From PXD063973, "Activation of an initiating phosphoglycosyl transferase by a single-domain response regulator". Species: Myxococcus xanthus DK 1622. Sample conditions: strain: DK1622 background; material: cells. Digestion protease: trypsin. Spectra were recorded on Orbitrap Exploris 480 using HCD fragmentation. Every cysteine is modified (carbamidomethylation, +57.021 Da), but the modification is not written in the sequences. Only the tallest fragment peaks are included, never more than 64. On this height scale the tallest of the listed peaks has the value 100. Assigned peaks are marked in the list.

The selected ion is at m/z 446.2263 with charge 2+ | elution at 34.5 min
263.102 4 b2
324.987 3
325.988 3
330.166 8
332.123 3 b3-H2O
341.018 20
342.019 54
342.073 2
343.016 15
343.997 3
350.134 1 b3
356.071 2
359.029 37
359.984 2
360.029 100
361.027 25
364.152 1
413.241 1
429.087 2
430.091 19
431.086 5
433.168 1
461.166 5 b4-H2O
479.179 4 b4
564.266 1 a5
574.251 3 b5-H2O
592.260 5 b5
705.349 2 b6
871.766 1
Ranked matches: {"DFSELLAP": "80%"}